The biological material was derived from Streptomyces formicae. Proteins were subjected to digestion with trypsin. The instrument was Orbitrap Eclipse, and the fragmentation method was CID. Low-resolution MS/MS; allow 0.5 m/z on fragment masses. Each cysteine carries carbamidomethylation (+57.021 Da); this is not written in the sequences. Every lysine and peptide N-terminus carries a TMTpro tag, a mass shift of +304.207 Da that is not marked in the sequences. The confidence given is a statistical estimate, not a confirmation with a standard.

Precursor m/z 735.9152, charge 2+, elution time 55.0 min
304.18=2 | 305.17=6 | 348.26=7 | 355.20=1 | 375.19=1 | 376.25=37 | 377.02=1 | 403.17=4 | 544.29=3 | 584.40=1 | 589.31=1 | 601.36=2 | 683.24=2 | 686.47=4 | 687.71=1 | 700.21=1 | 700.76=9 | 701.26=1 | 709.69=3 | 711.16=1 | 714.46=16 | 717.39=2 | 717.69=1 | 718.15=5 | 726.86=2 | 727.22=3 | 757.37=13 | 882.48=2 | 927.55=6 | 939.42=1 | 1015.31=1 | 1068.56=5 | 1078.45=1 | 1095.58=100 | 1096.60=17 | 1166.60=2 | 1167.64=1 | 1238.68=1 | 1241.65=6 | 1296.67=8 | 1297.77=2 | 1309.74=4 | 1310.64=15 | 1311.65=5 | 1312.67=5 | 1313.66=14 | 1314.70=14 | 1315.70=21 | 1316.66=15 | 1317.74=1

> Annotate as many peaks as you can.
mz,ion
304.18,y2
348.26,a1
376.25,b1
403.17,y3
544.29,b3
589.31,y5
601.36,b4
686.47,a5
714.46,b5
726.86,precursor-H2O++
757.37,y7
882.48,b7
927.55,y9
1068.56,b9
1095.58,y11
1096.60,y11 isotope
1296.67,b11
1297.77,b11 isotope

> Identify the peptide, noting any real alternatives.
APAGLPAGEVER
Confidence: 99%

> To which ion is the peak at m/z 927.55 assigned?
At m/z 927.55: y9, corresponding to the last 9 residues (GLPAGEVER), charge 1+.

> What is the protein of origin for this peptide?
non-specific serine/threonine protein kinase (KY5_1593, A0A291Q4G6), residues 49 to 60.

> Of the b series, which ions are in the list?
b1, b3, b4, b5, b7, b9 and b11.

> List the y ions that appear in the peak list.
y2, y3, y5, y7, y9 and y11.